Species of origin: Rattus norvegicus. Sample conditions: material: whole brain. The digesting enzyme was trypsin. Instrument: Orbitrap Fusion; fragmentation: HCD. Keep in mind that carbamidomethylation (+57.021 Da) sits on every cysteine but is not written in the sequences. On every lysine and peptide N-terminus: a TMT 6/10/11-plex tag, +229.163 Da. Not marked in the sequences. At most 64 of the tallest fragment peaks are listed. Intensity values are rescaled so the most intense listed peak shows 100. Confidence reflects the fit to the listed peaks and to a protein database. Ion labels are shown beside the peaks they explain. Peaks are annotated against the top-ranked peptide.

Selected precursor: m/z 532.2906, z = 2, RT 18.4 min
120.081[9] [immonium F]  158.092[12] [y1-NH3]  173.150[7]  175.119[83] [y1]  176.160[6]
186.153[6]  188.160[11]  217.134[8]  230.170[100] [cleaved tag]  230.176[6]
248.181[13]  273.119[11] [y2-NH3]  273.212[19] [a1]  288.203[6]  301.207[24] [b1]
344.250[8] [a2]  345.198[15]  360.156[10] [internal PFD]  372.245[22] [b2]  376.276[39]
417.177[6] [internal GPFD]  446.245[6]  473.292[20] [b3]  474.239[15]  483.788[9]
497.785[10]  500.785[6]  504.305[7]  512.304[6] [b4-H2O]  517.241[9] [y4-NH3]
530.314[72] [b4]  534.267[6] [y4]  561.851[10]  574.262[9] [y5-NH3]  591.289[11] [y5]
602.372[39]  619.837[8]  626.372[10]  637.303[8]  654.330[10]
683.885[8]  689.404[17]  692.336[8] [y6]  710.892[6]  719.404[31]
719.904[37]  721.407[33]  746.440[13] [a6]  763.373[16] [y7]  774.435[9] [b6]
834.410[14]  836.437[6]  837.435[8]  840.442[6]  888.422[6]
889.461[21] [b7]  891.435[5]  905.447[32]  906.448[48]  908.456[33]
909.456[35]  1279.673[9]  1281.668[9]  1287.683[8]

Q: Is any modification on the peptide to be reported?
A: None.

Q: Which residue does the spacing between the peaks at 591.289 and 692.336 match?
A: Between the peaks lies a gap of 101.047, matching threonine (T), for which the residue mass is 101.048.

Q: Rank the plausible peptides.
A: AATGPFDR - high

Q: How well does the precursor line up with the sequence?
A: Error in ppm: +0.5 (calculated m/z 532.2903).

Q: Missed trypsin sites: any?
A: None were missed.

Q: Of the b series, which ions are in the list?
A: b1, b2, b3, b4, b6 and b7.

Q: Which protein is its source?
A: Tropomodulin-2 (Tmod2, P70566), residues 59 to 66.